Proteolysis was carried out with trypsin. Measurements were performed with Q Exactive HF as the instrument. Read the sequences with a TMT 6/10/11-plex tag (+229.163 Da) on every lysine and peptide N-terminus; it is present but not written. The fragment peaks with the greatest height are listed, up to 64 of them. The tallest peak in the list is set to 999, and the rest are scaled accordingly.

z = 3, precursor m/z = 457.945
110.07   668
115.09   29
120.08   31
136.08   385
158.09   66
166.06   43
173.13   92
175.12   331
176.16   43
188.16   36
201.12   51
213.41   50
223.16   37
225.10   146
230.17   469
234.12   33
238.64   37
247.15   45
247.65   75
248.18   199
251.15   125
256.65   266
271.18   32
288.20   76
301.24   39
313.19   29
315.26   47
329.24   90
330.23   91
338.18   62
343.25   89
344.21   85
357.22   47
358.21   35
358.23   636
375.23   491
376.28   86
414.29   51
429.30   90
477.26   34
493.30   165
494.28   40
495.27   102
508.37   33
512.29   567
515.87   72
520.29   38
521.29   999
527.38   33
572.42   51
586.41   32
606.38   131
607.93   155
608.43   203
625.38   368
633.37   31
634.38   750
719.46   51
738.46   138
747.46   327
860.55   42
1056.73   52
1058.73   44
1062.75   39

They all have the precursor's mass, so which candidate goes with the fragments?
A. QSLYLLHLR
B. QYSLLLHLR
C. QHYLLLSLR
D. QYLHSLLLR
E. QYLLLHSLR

Final answer: E, QYLLLHSLR. Matches (b and y ions) = 3 for A, 4 for B, 4 for C, 6 for D and 13 for E.

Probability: 99%
Labelled peaks: b2 (521.29) | b3 (634.38) | immonium H (110.07) | b1 (358.23) | y4 (512.29) | y3 (375.23) | cleaved tag (230.17) | immonium Y (136.08) | y5 (625.38) | y1 (175.12) | b4 (747.46) | y4++ (256.65) | a2 (493.30) | internal-HS (225.10) | y6 (738.46) | a3 (606.38) | internal-LH (251.15) | y4-NH3 (495.27) | internal-SL-CO (173.13) | a1 (330.23) | y2 (288.20) | y4-H2O++ (247.65) | y1-NH3 (158.09) | internal-LHS (338.18) | internal-SL (201.12) | a4 (719.46) | y3-H2O (357.22) | b5 (860.55) | y4-H2O (494.28) | internal-LH-CO (223.16) | y3-NH3 (358.21) | y2-NH3 (271.18) | y5++ (313.19)